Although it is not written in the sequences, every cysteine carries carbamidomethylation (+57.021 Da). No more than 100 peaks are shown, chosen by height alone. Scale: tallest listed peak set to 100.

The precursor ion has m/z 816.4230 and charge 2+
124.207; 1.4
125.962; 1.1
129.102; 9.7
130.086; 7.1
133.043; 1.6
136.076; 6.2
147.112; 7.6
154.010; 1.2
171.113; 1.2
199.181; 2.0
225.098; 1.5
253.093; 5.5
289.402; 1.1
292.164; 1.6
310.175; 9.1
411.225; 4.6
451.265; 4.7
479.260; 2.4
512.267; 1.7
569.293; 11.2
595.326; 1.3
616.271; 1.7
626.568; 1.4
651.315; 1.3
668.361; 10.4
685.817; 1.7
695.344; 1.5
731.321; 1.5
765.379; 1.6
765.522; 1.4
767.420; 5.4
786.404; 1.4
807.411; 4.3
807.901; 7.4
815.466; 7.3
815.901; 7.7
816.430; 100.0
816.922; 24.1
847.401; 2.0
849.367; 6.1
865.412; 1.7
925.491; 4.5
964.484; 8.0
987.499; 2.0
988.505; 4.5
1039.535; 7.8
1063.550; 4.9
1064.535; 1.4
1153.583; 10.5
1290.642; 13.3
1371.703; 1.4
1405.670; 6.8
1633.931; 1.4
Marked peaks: y1+ +K 147.11; y2+ +Y 310.18; y3+ +T 411.23; y4+ +T 512.27; y5+ +G 569.29; y6+ +V 668.36; y7+ +V 767.42; y9+ +SA 925.49; y10+ +N 1039.54; y11+ +N 1153.58; y12+ +H 1290.64; y13+ +D 1405.67; b4+ 479.26; b8+ 865.41; b9+ +V 964.48; b10+ +V 1063.55; y1-H2O+ 129.10; y1-NH3+ 130.09; y2-H2O+ 292.16; b8-H2O+ 847.40; a2+ 199.18; a4+ 451.27; precursor-H2O++ 807.41; precursor-NH3++ 807.90; internal AV 171.11; internal DH-CO 225.10; internal DH 253.09; imm Y 136.08
Candidate: LLDHNNSAVVGTTYK, almost certain
Elemental formula: C71H114N20O24
Calculated monoisotopic mass: 1630.8315 Da
Precursor mass error: -0.0 ppm
Intensity explained: 48%
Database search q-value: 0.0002
Species: Nematostella vectensis
Precursor neutral mass: 1630.831 Da
Residues the ladder does not order: S7-A8

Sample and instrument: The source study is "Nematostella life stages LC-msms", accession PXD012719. The sample material stems from Nematostella vectensis. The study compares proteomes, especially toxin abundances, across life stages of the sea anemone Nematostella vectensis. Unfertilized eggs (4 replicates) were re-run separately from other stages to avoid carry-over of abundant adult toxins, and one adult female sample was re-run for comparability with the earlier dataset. Cleaved with trypsin. Data were collected on Q Exactive. The software merged each recognised isotope cluster into one peak at charge 1.